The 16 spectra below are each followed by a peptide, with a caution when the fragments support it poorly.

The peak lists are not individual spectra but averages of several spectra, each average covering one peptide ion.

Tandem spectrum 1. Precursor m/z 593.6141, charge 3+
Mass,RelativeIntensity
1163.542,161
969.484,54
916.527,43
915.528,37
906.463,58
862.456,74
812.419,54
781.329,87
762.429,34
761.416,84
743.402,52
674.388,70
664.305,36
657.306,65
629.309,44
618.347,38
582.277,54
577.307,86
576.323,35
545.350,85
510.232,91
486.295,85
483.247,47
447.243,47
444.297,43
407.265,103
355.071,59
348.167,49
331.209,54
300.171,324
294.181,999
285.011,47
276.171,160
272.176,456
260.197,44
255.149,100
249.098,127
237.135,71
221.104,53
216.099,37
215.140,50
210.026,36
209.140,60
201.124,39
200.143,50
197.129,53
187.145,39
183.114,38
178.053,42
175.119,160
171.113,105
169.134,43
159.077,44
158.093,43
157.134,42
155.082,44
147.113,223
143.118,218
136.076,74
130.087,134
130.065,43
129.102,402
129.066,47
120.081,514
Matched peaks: 175.119 is y1, 483.247 is y4, 743.402 is y6, 906.463 is y7, 1163.542 is y9, 582.277 is y9^2+, 171.113 is b2, 158.093 is y1-17, 143.118 is a2, 120.081 is imm F, 136.076 is imm Y
Call: AVSDSGVPC[+57.0215]YFIHGNR
How sure: probable
Competing matches: none close
Modified residues: carbamidomethylation on C9
Protein: UDP-2,3-diacylglucosamine hydrolase (lpxH, P43341)

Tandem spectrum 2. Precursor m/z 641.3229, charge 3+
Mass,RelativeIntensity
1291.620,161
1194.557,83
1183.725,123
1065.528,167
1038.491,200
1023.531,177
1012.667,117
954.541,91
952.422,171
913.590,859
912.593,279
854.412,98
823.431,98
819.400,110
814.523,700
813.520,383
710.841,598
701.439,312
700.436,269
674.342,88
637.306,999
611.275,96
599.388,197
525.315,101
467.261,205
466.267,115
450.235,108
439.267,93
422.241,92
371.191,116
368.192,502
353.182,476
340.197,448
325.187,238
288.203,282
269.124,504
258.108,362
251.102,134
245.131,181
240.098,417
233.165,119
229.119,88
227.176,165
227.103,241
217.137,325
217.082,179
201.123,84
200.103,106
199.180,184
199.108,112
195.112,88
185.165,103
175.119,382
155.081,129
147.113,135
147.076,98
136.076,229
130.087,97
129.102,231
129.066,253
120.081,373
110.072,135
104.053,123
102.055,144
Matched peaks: 175.119 is y1, 195.112 is y3^2+, 674.342 is y5, 952.422 is y7, 1065.528 is y8, 1194.557 is y9, 1291.620 is y10, 258.108 is b2, 371.191 is b3, 819.400 is y6-18, 637.306 is y10-18^2+, 710.841 is y11-18^2+, 240.098 is b2-18, 353.182 is b3-18, 466.267 is b4-18, 467.261 is b4-17, 102.055 is a1, 120.081 is imm F, 136.076 is imm Y
Call: EQIIFPEIDYDK[+42.0106]VDR
How sure: confident
Competing matches: none close
Modified residues: acetylation on K12
Protein: Large ribosomal subunit protein uL5 (rplE, P62399)

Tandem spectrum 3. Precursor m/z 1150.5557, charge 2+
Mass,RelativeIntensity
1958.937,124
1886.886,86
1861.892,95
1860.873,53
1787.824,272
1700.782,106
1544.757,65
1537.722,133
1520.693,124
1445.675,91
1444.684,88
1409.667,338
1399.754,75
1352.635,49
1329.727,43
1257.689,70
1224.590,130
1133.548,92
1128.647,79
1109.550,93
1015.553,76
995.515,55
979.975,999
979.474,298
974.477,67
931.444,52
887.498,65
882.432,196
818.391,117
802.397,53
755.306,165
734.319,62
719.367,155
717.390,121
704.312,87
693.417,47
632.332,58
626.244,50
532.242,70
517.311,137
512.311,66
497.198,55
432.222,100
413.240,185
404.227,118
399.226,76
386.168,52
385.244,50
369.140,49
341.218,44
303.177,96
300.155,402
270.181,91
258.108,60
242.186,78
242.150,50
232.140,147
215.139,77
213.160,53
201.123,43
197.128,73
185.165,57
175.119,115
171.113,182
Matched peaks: 175.119 is y1, 232.140 is y2, 303.177 is y3, 404.227 is y4, 517.311 is y5, 632.332 is y6, 719.367 is y7, 882.432 is y8, 995.515 is y9, 1109.550 is y10, 1224.590 is y11, 1352.635 is y12, 1409.667 is y13, 171.113 is b2, 300.155 is b3, 413.240 is b4, 512.311 is b5, 1520.693 is y14-18, 931.444 is b9-17, 385.244 is a4
Call: GIEIVSYQ[+0.9840]GQDNIYSDLTAGR
How sure: confident
Competing matches: none close
Modified residues: deamidation on Q8
Protein: Histidine-binding periplasmic protein (hisJ, P0AEU0)

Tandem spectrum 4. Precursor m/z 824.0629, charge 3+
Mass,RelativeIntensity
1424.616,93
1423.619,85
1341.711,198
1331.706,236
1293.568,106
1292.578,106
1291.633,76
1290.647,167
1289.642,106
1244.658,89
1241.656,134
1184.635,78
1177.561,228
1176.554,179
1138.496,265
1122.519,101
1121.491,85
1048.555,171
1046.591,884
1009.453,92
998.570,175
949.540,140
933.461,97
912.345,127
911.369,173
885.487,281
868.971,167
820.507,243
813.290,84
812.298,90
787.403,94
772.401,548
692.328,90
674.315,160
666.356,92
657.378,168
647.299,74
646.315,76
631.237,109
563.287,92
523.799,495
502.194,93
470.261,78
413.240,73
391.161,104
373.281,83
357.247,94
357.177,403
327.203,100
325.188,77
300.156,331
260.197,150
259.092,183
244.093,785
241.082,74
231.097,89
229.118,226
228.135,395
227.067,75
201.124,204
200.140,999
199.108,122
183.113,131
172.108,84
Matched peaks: 260.197 is y2, 373.281 is y3, 949.540 is y8, 1046.591 is y9, 523.799 is y9^2+, 1331.706 is y12, 666.356 is y12^2+, 228.135 is b2, 327.203 is b3, 1293.568 is b12, 200.140 is a2, 674.315 is internal PESFNV
Call: NIVDGNHQ[+0.9840]MEPGMPESFNVLLK
How sure: possible
Competing matches: NIVDGN[+0.9840]HQMEPGMPESFNVLLK [possible]
Positional isomers that this scan does not fully resolve.
Protein: DNA-directed RNA polymerase subunit beta (rpoB, P0A8V2)

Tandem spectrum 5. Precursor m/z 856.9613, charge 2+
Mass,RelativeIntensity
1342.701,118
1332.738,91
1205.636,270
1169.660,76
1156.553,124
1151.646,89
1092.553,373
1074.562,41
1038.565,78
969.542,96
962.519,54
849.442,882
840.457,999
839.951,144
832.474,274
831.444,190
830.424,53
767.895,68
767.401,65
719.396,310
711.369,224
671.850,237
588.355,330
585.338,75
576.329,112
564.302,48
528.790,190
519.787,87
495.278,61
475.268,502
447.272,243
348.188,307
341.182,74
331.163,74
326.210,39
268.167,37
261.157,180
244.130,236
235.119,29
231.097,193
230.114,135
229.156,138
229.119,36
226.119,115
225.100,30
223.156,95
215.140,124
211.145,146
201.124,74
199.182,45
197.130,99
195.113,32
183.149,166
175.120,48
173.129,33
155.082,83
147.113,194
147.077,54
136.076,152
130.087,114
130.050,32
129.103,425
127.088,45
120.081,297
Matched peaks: 147.113 is y1, 261.157 is y2, 348.188 is y3, 711.369 is y6, 129.103 is y1-18, 130.087 is y1-17, 244.130 is y2-17, 331.163 is y3-17, 830.424 is y7-18, 475.268 is b4-17, 588.355 is b5-17, 136.076 is imm Y
Call: QLLHLM[+15.9949]IHSLYSNK
How sure: likely
Competing matches: QLLH[+15.9949]LMIHSLYSNK [unlikely]
Positional isomers that this scan does not fully resolve.
Protein: Chaperone protein HtpG (htpG, P0A6Z3)

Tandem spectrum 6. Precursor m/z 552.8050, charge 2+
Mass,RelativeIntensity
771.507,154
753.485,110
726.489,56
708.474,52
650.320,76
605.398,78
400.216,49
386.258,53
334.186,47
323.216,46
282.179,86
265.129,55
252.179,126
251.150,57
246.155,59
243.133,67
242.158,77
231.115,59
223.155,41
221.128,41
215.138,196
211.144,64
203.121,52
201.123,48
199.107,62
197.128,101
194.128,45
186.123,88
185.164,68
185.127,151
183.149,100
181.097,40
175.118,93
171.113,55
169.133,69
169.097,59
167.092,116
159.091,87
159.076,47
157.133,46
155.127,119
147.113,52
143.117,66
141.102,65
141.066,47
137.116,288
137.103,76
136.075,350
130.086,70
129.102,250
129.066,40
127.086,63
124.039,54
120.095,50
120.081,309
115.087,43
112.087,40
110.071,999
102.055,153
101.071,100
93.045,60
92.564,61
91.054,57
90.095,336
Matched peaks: 155.127 is y1, 242.158 is y2, 650.320 is y6, 243.133 is b2, 137.116 is y1-18, 102.055 is a1, 215.138 is a2, 136.075 is imm Y
Call: ELIVASSYSK[+8.0142]
How sure: probable
Competing matches: none close
Modified residues: a heavy SILAC label on K10
Protein: Aspartate aminotransferase (aspC, P00509)

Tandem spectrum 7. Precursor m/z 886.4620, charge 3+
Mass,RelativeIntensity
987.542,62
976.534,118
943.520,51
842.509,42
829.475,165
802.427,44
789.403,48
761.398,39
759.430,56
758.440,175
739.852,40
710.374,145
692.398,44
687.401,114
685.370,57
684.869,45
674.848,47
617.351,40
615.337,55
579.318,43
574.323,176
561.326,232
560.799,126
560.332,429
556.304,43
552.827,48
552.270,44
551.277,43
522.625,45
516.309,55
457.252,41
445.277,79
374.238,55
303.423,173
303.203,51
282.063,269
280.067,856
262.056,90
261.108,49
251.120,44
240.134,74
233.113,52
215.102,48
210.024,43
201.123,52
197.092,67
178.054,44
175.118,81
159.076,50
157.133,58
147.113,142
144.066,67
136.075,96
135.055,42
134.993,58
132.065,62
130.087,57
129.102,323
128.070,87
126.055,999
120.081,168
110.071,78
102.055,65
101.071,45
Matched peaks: 147.113 is y1, 303.203 is y3, 374.238 is y4, 445.277 is y5, 574.323 is y6, 687.401 is y7, 758.440 is y8, 829.475 is y9, 976.534 is y10, 552.827 is y11^2+, 617.351 is y12^2+, 674.848 is y13^2+, 710.374 is y14^2+, 789.403 is y16^2+, 129.102 is y1-18, 130.087 is y1-17, 556.304 is y6-18, 102.055 is imm E, 110.071 is imm H, 120.081 is imm F
Call: M[+15.9949]GHAGAIIAGGKGTADEKFAALEAAGVK
How sure: confident
Competing matches: none close
Modified residues: oxidation on M1
Protein: Succinate--CoA ligase [ADP-forming] subunit alpha (sucD, P0AGE9)

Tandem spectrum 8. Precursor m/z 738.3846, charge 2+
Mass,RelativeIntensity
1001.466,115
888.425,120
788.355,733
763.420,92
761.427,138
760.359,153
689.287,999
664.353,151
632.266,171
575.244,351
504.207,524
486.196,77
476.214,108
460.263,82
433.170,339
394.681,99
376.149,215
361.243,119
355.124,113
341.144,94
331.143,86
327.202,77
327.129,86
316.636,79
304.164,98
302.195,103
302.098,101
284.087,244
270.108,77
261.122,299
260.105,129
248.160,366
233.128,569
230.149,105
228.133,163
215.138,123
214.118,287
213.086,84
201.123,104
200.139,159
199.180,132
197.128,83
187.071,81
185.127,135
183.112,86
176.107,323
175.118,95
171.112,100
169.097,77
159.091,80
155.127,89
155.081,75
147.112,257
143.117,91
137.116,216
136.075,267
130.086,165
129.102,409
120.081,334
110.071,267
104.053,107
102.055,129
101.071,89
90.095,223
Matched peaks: 155.127 is y1, 302.195 is y2, 460.263 is y4, 664.353 is y6, 763.420 is y7, 187.071 is b2, 302.098 is b3, 137.116 is y1-18, 284.087 is b3-18, 355.124 is b4-18, 102.055 is a1, 101.071 is imm Q, 120.081 is imm F
Call: EGDAVQLVGFGTFK[+8.0142]
How sure: probable
Competing matches: none close
Modified residues: a heavy SILAC label on K14
Protein: DNA-binding protein HU-alpha (hupA, P0ACF0)

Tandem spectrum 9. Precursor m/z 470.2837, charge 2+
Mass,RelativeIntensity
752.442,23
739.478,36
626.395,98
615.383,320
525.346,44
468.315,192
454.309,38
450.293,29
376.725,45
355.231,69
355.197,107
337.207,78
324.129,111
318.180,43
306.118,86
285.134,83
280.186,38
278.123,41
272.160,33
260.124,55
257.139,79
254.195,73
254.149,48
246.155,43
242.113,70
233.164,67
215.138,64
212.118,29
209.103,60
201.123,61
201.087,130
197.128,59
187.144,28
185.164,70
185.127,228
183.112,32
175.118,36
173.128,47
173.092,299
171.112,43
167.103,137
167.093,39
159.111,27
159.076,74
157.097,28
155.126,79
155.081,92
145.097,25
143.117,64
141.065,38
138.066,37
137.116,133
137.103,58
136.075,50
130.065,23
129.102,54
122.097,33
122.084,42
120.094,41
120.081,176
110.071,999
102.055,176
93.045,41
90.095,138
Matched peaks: 155.126 is y1, 254.195 is y2, 454.309 is y4, 525.346 is y5, 626.395 is y6, 739.478 is y7, 201.087 is b2, 137.116 is y1-18, 173.092 is a2, 102.055 is imm E
Call: AEITASLVK[+8.0142]
How sure: probable
Competing matches: none close
Modified residues: a heavy SILAC label on K9
Protein: Elongation factor Ts (tsf, P0A6P1)

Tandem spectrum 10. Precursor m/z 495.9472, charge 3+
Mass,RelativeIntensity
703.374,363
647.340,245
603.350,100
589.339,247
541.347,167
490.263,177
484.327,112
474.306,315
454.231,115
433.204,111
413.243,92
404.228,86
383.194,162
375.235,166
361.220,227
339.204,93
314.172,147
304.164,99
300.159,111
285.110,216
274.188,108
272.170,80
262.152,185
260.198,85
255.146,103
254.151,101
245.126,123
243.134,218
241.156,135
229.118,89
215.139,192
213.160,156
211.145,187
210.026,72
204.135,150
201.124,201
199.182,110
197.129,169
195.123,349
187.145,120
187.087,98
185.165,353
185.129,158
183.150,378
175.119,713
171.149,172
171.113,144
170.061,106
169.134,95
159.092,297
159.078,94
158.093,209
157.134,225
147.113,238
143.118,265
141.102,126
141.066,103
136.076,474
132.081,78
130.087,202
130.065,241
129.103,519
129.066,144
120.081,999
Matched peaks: 175.119 is y1, 262.152 is y2, 361.220 is y3, 474.306 is y4, 589.339 is y5, 703.374 is y6, 243.134 is b2, 314.172 is b3, 413.243 is b4, 158.093 is y1-17, 245.126 is y2-17, 215.139 is a2, 300.159 is internal EAV
Call: IEAVVSALNDLVSR
How sure: confident
Competing matches: none close
Modified residues: none
Protein: Sensor protein BasS (basS, P30844)

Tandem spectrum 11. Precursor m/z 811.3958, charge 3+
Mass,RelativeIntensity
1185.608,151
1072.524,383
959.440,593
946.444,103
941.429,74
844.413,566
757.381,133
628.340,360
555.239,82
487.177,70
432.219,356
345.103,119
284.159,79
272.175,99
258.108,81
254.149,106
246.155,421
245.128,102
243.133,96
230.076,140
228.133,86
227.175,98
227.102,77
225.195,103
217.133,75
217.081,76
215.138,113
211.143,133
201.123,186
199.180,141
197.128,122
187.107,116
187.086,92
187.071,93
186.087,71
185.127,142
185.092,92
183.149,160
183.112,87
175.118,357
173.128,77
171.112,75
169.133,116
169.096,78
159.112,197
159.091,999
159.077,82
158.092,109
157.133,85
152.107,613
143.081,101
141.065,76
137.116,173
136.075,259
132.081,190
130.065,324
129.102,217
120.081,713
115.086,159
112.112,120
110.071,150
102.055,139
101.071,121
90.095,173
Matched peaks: 175.118 is y1, 246.155 is y2, 432.219 is y4, 628.340 is y5, 757.381 is y6, 844.413 is y7, 959.440 is y8, 1072.524 is y9, 1185.608 is y10, 143.081 is b2, 487.177 is b5, 158.092 is y1-17, 941.429 is y8-18, 115.086 is a2, 159.077 is internal GE-28, 186.087 is internal AN, 187.071 is internal GE, 199.180 is internal LL-28, 217.081 is internal SE, 227.175 is internal LL, 228.133 is internal LN, 230.076 is internal ND, 254.149 is internal K[+68.0262]G, 258.108 is internal GEA, 345.103 is internal NDD, 102.055 is imm E, 120.081 is imm F, 159.091 is imm W
Call: AANDDLLNSFWLLDSEK[+68.0262]GEAR
How sure: confident
Competing matches: none close
Modified residues: crotonylation on K17
Protein: Autonomous glycyl radical cofactor (grcA, P68066)

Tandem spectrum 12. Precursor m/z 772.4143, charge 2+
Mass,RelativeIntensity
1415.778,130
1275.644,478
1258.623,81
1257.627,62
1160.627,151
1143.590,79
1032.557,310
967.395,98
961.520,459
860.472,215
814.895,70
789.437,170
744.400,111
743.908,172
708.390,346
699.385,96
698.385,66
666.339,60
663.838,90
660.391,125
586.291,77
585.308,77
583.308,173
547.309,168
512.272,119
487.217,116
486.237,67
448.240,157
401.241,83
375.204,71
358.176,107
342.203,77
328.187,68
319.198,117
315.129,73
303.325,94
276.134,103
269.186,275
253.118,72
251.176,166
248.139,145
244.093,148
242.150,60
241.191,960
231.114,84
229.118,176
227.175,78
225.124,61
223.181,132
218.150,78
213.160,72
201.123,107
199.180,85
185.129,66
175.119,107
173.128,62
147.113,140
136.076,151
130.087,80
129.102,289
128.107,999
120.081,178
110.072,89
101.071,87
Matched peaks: 147.113 is y1, 218.150 is y2, 319.198 is y3, 448.240 is y4, 547.309 is y5, 660.391 is y6, 789.437 is y7, 860.472 is y8, 961.520 is y9, 1032.557 is y10, 1160.627 is y11, 1275.644 is y12, 269.186 is b2, 512.272 is b4, 583.308 is b5, 129.102 is y1-18, 130.087 is y1-17, 201.123 is y2-17, 1143.590 is y11-17, 1257.627 is y12-18, 1258.623 is y12-17, 251.176 is b2-18, 128.107 is a1, 241.191 is a2, 213.160 is internal IV, 229.118 is internal ID, 244.093 is internal DQ, 315.129 is internal DQA, 342.203 is internal EIV, 101.071 is imm Q
Call: [+42.0106]-LIDQATAEIVETAK
How sure: confident
Competing matches: none close
Modified residues: acetylation on the N-terminus
Protein: Small ribosomal subunit protein uS10 (rpsJ, P0A7R5)

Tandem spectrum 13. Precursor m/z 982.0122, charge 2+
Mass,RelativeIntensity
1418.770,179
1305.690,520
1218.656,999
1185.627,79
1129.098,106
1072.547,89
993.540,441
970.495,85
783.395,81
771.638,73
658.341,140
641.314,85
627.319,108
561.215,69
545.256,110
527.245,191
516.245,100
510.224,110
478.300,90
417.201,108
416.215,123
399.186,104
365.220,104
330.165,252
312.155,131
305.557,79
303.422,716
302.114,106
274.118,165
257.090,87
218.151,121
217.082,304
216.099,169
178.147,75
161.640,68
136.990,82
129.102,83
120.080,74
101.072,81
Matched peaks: 218.151 is y2, 365.220 is y3, 478.300 is y4, 783.395 is y6, 993.540 is y8, 1218.656 is y10, 1305.690 is y11, 1418.770 is y12, 217.082 is b2, 330.165 is b3, 417.201 is b4, 545.256 is b5, 658.341 is b6, 970.495 is b9, 129.102 is y1-18, 312.155 is b3-18, 399.186 is b4-18, 527.245 is b5-18, 641.314 is b6-17, 216.099 is internal SQ, 416.215 is internal SQLS, 516.245 is internal PLW[+3.9949]D, 101.072 is imm Q, 120.080 is imm F
Call: SELSQLSPQPLW[+3.9949]DIFAK
How sure: confident
Competing matches: none close
Modified residues: oxidation to kynurenine on W12
Protein: Cytosol non-specific dipeptidase (pepD, P15288)

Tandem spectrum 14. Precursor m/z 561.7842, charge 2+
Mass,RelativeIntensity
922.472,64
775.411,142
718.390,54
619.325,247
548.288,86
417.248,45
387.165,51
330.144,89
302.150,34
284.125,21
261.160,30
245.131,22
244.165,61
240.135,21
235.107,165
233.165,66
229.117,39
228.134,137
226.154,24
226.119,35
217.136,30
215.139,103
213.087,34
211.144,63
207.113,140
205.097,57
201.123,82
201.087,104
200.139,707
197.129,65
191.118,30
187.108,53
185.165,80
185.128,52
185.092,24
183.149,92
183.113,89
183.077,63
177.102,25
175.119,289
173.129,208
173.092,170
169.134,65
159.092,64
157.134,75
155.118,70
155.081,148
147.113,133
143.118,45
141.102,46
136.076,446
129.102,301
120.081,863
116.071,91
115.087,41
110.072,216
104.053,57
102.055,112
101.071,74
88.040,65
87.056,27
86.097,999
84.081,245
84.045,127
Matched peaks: 175.119 is y1, 417.248 is y3, 548.288 is y4, 619.325 is y5, 718.390 is y6, 775.411 is y7, 922.472 is y8, 201.087 is b2, 183.077 is b2-18, 330.144 is b3-18, 387.165 is b4-18, 102.055 is a1, 173.092 is a2, 177.102 is internal FG-28, 205.097 is internal FG, 217.136 is internal ML-28, 228.134 is internal GVA, 245.131 is internal ML, 302.150 is internal VAM, 84.045 is imm E-18, 86.097 is imm L/I, 104.053 is imm M, 120.081 is imm F
Call: EAFGVAMLER
How sure: confident
Competing matches: none close
Modified residues: none
Protein: HTH-type transcriptional repressor NemR (nemR, P67430)

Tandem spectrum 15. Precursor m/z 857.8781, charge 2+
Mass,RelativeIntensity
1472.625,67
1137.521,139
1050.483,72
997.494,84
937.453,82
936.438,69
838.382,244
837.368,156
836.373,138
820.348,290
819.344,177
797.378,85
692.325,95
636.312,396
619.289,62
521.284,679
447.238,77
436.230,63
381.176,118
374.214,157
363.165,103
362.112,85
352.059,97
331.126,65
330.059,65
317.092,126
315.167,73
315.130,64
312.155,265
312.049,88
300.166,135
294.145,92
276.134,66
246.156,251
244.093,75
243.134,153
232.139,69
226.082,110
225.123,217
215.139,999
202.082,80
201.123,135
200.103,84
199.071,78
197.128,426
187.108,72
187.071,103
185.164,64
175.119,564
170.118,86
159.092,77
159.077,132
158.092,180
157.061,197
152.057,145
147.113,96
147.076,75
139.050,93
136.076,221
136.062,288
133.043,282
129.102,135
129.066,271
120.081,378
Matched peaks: 175.119 is y1, 246.156 is y2, 374.214 is y3, 521.284 is y4, 636.312 is y5, 838.382 is y6, 937.453 is y7, 1472.625 is y12, 243.134 is b2, 158.092 is y1-17, 619.289 is y5-17, 225.123 is b2-18, 312.155 is b3-18, 215.139 is a2, 200.103 is internal QA, 201.123 is internal IS, 202.082 is internal SN, 276.134 is internal FQ, 362.112 is internal C[+57.0215]SN, 120.081 is imm F, 133.043 is imm C(cam), 159.092 is imm W
Call: EISSC[+57.0215]SNVW[+15.9949]DFQAR
How sure: confident
Competing matches: none close
Modified residues: carbamidomethylation on C5 and oxidation on W9
Protein: Serine--tRNA ligase (serS, P0A8L1)

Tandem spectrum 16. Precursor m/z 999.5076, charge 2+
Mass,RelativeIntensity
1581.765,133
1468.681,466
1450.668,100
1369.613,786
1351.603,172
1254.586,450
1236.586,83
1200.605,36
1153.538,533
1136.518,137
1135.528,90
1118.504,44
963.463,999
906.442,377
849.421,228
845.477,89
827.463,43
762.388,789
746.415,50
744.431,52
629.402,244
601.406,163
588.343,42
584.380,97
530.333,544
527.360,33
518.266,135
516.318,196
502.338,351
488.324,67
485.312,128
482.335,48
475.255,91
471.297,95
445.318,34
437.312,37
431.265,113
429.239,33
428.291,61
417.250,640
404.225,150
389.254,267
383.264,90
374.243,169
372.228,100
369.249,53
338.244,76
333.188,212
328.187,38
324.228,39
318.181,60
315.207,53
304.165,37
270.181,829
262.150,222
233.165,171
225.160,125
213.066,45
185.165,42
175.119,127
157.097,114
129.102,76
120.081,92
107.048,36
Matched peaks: 175.119 is y1, 262.150 is y2, 333.188 is y3, 404.225 is y4, 518.266 is y5, 762.388 is y7, 849.421 is y8, 906.442 is y9, 963.463 is y10, 1153.538 is y11, 1254.586 is y12, 1369.613 is y13, 1468.681 is y14, 1581.765 is y15, 157.097 is b2, 270.181 is b3, 417.250 is b4, 530.333 is b5, 629.402 is b6, 744.431 is b7, 845.477 is b8, 1135.528 is y11-18, 1136.518 is y11-17, 1351.603 is y13-18, 1450.668 is y14-18, 827.463 is b8-18, 129.102 is a2, 389.254 is a4, 502.338 is a5, 601.406 is a6, 328.187 is internal LVD, 374.243 is internal LFL, 429.239 is internal LVDT, 475.255 is internal FLVD, 120.081 is imm F
Call: GVLFLVDTW[+3.9949]GGSPFNAASR
How sure: confident
Competing matches: none close
Modified residues: oxidation to kynurenine on W9
Protein: PTS system mannose-specific EIIAB component (manX, P69797)

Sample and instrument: Biological source: Escherichia coli. Fragmentation = HCD.